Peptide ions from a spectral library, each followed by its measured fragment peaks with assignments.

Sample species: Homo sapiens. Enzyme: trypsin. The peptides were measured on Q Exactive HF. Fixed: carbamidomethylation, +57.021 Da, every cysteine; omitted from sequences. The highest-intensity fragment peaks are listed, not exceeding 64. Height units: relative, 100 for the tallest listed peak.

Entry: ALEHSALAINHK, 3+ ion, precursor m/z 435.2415
101.07 ... 7
104.05 ... 4
110.06 ... 4
110.07 ... 56 imm. H
112.09 ... 5
120.08 ... 23
123.86 ... 3
129.10 ... 47 y1-H2O
130.09 ... 7 y1-NH3
136.08 ... 15
147.11 ... 11 y1
157.13 ... 31 a2
158.09 ... 8
175.12 ... 100
185.13 ... 6 b2
185.96 ... 5
187.96 ... 5
200.23 ... 3
209.09 ... 3
226.12 ... 7 b4^2+
233.09 ... 6
233.16 ... 17
235.08 ... 4
249.10 ... 5
252.11 ... 6
261.09 ... 7
266.16 ... 15 y2-H2O
267.11 ... 16
269.12 ... 4
281.95 ... 7
284.17 ... 21 y2
287.13 ... 7
291.67 ... 4 y5^2+
365.19 ... 3 internal-INH
381.19 ... 6 y3-NH3
398.21 ... 16 y3
400.16 ... 15
400.23 ... 19
414.19 ... 5
414.24 ... 71
417.23 ... 5
418.17 ... 7
421.75 ... 6
481.30 ... 5
511.30 ... 8 y4
513.31 ... 14
520.25 ... 6 b5-H2O
538.26 ... 5 b5
582.33 ... 16 y5
591.31 ... 8
592.33 ... 7
609.30 ... 11 b6
626.39 ... 20
690.34 ... 6
722.38 ... 4 b7
783.34 ... 3
Assignment confidence: almost certain, 99%

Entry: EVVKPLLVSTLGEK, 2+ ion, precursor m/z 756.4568
103.08 ... 3
108.95 ... 3
129.10 ... 100 y1-H2O
140.68 ... 3
147.11 ... 8 y1
150.81 ... 4
201.12 ... 27 a2
211.11 ... 5 b2-H2O
211.14 ... 5 internal-PL
228.17 ... 29 internal-VK
229.12 ... 41 b2
258.14 ... 4 y2-H2O
285.40 ... 3
293.32 ... 4
310.18 ... 3 b3-H2O
310.36 ... 3
324.11 ... 3
324.23 ... 5 internal-PLL
333.18 ... 4 y3
423.30 ... 4 internal-PLLV
446.26 ... 4 y4
528.82 ... 6 y10^2+
592.87 ... 15 y11^2+
634.34 ... 8 y6
733.41 ... 7 y7
747.45 ... 6 parent-H2O^2+
887.44 ... 4
1056.63 ... 83 y10
Assignment confidence: almost certain, 99%

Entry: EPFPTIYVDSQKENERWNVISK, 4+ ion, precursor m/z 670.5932
110.07 ... 5
120.08 ... 100 imm. F
129.10 ... 32 y1-H2O
130.09 ... 5 y1-NH3
136.08 ... 29 imm. Y
147.11 ... 22 y1
159.09 ... 7 imm. W
171.11 ... 23
173.13 ... 5
173.43 ... 4
181.10 ... 39
183.11 ... 6
185.25 ... 4
186.13 ... 5
187.14 ... 20
199.11 ... 24 a2
208.46 ... 7
209.09 ... 16 b2-H2O
215.14 ... 7 y4-NH3^2+
217.14 ... 6
234.15 ... 19 y2
235.14 ... 5
249.16 ... 7
265.84 ... 5
269.67 ... 4
287.22 ... 4
291.82 ... 5
328.17 ... 5
347.23 ... 5 y3
422.28 ... 4
458.40 ... 5
539.95 ... 6 y13^3+
577.30 ... 6 y19^4+
621.30 ... 5
665.67 ... 18 y16^3+
693.37 ... 5 y11-NH3^2+
701.87 ... 7 y11^2+
703.37 ... 7
729.37 ... 5
731.36 ... 4
737.04 ... 6 y18^3+
769.40 ... 8 y19^3+
809.43 ... 17 y13^2+
809.92 ... 9
825.39 ... 6
866.93 ... 29 y14^2+
881.92 ... 6
882.44 ... 5
907.94 ... 6 y15-NH3^2+
916.46 ... 19 y15^2+
998.00 ... 42 y16^2+
1054.53 ... 6 y17^2+
1105.57 ... 7
1653.58 ... 5
Assignment confidence: almost certain, 99%

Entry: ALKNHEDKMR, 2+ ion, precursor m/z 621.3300
103.07 ... 3
110.07 ... 6 imm. H
125.91 ... 3
129.09 ... 5
129.10 ... 100
130.09 ... 7
145.61 ... 3
147.11 ... 12
155.08 ... 4
157.11 ... 3 y1-H2O
157.13 ... 19 a2
160.08 ... 6
175.12 ... 24 y1
182.13 ... 3
200.10 ... 4
200.14 ... 3
215.08 ... 4
228.14 ... 3
231.09 ... 3
305.98 ... 6
306.16 ... 5 y2
311.14 ... 5
331.14 ... 3
394.18 ... 3
408.20 ... 4 y6^2+
434.25 ... 21 y3
465.21 ... 7 y7^2+
520.26 ... 3 y8-H2O^2+
520.75 ... 16 y8-NH3^2+
529.27 ... 30 y8^2+
529.34 ... 3
555.76 ... 4
557.32 ... 6
571.82 ... 12
572.31 ... 14
586.31 ... 6
603.33 ... 4
604.30 ... 4
612.30 ... 7
612.81 ... 23 parent-NH3^2+
678.32 ... 14 y5
815.39 ... 32 y6
912.39 ... 6 y7-NH3
929.42 ... 31 y7
1057.50 ... 13 y8
Assignment confidence: highly likely, 90%